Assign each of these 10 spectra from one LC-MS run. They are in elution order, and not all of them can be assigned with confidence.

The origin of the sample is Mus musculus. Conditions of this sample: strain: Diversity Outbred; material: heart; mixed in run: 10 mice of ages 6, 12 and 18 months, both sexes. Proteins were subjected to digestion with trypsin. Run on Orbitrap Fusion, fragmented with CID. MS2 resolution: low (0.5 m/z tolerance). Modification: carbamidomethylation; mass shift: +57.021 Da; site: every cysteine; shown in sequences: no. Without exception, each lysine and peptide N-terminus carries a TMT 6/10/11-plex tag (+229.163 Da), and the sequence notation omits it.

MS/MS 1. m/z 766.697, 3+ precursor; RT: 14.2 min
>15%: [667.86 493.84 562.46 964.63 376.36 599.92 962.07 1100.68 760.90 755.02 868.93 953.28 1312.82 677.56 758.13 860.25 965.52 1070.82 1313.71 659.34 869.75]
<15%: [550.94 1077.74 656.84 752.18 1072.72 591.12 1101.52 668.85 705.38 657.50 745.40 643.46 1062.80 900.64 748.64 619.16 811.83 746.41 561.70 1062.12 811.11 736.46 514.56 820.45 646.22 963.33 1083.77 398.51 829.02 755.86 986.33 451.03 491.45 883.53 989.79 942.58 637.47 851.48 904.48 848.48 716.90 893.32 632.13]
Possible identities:
  QREEQAEPDGTEDADK with a sodium ion in place of a proton (+21.982 Da); the site is not settled (prob. 90%)
Explained peaks:
y1	376.36
b5++	451.03
y2	491.45
y7++	493.84
b2	514.56
b7++	550.94
y3	562.46
b3	643.46
b9++	656.84
y4	677.56
prec-H2O+++	760.90
b12++	811.83
b13++	868.93
b5-NH3	883.53
y14++	893.32
b5	900.64
b14++	904.48
b15++	962.07
b7	1100.68
b9	1312.82
b9 isotope	1313.71

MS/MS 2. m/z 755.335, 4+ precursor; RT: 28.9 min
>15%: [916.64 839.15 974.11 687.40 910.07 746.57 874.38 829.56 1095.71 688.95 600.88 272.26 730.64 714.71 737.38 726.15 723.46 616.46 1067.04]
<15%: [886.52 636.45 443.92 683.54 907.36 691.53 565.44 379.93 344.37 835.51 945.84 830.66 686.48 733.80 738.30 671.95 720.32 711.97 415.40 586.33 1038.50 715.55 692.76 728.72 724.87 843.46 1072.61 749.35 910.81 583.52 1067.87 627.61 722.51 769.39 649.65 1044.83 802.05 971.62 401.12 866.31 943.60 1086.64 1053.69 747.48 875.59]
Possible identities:
  DEAAAAAGGEGAAAPGEQAGGAGAEGAAGGEPR + a calcium ion in place of two protons (+37.947 Da) (site open) (prob. 90%)
Explained peaks:
y2	272.26
b6++	379.93
y6	586.33
b4	616.46
b13++	636.45
b14++	671.95
b5	687.40
b7	829.56
b7 isotope	830.66
y19++	839.15
y9	843.46
y20++	874.38
b8	886.52
y21++	910.07
b9	943.60
y22++	945.84
y11	971.62
y23++	974.11
y24++	1038.50
y25++	1067.04
b10	1072.61
y26-H2O++	1086.64
y26++	1095.71

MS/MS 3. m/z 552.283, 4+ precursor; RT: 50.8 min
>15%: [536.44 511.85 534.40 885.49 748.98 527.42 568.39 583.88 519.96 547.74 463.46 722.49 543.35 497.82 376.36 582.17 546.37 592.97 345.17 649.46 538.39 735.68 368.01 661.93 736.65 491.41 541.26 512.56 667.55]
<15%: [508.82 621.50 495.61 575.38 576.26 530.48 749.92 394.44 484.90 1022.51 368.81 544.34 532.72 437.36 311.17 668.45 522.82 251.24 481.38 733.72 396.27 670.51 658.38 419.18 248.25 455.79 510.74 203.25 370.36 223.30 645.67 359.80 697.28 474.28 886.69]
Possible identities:
  N(deam)TEFYHIPTHSDASK (prob. 98%)
Explained peaks:
b1	345.17
y1	376.36
y6++	437.36
y2	463.46
b6++	511.85
b11+++	519.96
y3	534.40
y8++	536.44
b7++	568.39
b3	575.38
y9++	592.97
y14+++	621.50
y4	649.46
b9-H2O++	658.38
b9++	667.55
b4	722.49
b5	885.49
b5 isotope	886.69
b6	1022.51

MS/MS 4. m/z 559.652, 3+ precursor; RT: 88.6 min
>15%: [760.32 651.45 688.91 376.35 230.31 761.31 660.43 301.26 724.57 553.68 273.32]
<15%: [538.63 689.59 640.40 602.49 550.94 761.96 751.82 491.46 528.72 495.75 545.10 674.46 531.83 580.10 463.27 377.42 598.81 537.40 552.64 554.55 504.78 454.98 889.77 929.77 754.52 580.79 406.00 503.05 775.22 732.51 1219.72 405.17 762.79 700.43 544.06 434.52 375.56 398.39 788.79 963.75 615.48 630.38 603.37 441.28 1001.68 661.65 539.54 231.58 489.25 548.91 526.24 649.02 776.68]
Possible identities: unidentified

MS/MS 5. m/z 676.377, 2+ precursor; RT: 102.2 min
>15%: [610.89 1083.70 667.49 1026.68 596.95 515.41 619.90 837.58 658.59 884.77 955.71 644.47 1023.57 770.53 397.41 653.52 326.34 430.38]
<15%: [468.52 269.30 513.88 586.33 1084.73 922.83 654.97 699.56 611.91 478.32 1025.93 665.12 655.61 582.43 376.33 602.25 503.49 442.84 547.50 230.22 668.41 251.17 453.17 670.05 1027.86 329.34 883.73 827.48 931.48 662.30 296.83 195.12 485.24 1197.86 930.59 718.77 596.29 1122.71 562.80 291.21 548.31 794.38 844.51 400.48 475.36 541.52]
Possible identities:
  VADALANAAGHL (prob. 99%)
Explained peaks:
y2	269.30
y3	326.34
b1	329.34
y4	397.41
b2	400.48
y5	468.52
b3	515.41
y6	582.43
b4	586.33
b11++	610.89
y7	653.52
prec-H2O++	667.49
b5	699.56
b6	770.53
y9	837.58
b7	884.77
b8	955.71
y11	1023.57
b9	1026.68
b9 isotope	1027.86
b10	1083.70
b10 isotope	1084.73

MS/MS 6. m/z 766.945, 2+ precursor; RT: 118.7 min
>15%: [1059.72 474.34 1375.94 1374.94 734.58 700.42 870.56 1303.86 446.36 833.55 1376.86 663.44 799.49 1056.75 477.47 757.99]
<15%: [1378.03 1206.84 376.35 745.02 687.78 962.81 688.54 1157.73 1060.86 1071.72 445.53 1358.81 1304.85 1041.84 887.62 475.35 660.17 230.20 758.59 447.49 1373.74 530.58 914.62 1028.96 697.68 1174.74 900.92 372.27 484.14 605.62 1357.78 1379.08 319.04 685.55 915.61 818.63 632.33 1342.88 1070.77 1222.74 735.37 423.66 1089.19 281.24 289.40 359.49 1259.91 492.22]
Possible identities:
  PFPEVAWTK (prob. 99%)
Explained peaks:
y1	376.35
a2	446.36
b2	474.34
b2 isotope	475.35
y2	477.47
y7++	530.58
y3	663.44
b4	700.42
y4	734.58
prec-H2O++	757.99
b5	799.49
y5	833.55
b6	870.56
y6	962.81
b7	1056.75
y7	1059.72
y7 isotope	1060.86
b8	1157.73
y8	1206.84

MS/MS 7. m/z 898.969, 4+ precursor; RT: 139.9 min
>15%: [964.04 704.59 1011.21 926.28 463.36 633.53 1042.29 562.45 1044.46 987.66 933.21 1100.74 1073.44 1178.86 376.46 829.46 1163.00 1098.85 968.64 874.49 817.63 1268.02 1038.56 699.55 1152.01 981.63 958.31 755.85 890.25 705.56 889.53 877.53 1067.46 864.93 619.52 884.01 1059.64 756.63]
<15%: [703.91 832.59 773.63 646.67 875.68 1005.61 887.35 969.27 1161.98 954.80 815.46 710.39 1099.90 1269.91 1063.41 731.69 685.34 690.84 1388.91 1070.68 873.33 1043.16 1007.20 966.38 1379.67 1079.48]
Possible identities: none found

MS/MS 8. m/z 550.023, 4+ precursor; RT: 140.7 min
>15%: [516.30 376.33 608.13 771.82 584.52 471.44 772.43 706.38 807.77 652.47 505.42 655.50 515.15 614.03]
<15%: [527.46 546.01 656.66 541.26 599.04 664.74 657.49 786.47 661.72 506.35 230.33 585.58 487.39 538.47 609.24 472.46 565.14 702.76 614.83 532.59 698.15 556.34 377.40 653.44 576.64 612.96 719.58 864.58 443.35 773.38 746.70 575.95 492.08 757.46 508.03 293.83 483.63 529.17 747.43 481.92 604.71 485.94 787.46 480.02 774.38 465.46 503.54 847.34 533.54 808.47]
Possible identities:
  IQLAMVCYSPDFEK + a calcium ion in place of two protons (+37.947 Da) (site open) (prob. 90%)
Explained peaks:
y1	376.33
y1 isotope	377.40
b2	471.44
b2 isotope	472.46
y2-H2O	487.39
y2	505.42
y2 isotope	506.35
b3	584.52
b3 isotope	585.58
y3	652.47
y3 isotope	653.44
b4	655.50
b4 isotope	656.66
y9++	706.38
y10++	771.82
b5	786.47
y11++	807.77

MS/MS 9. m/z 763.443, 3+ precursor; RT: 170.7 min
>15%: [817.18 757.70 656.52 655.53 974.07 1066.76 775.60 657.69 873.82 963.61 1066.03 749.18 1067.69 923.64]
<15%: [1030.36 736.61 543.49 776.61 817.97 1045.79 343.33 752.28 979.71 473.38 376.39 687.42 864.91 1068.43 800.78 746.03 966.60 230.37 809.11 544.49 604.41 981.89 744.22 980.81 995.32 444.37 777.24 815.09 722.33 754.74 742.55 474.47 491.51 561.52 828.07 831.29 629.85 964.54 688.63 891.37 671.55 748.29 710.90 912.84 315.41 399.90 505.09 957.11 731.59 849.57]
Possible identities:
  LTVLPPELGNLDLTGQK + a sodium ion in place of a proton (+21.982 Da) (site open) (prob. 90%)
Explained peaks:
a1	315.41
b1	343.33
y1	376.39
b2	444.37
b3	543.49
y10++	655.53
b4	656.52
b4 isotope	657.69
y5	775.60
y5 isotope	776.61
y13++	817.18
y14++	873.82
b16++	957.11
b7	979.71
b7 isotope	980.81

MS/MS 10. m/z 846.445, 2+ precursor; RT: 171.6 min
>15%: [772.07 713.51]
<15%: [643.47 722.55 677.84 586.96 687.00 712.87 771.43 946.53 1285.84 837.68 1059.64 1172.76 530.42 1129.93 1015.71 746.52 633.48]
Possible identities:
  DM(ox)ANPTALLLSAVM (prob. 90%)
Explained peaks:
y6	633.48
prec-H2O++	837.68
b7	946.53
y10	1015.71
b8	1059.64
b9	1172.76
b10	1285.84